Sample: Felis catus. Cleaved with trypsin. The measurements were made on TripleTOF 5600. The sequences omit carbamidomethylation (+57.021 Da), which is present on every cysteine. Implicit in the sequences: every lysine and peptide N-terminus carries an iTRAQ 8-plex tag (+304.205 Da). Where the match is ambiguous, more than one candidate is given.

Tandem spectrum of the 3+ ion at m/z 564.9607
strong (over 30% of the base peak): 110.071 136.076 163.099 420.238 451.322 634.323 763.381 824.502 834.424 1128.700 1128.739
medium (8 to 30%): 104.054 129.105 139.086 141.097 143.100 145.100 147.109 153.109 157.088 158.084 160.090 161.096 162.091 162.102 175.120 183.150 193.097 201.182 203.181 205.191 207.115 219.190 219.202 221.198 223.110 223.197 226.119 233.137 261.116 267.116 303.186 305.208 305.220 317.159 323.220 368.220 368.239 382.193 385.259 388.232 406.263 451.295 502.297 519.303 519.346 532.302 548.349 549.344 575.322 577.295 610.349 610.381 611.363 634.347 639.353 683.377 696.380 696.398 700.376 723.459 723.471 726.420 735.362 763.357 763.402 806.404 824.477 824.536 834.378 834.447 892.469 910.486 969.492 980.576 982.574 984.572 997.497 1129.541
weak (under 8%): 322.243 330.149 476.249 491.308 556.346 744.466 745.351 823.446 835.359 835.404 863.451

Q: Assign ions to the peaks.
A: imm M = 104.054, imm Y = 136.076, b1 = 420.238, y1 = 451.322, a2 = 491.308, b2 = 519.303, b3 = 634.323, y3 = 696.398, b4 = 763.381, b5 = 834.424, b6 = 997.497

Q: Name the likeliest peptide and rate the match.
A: DVDEAYMNK [99%]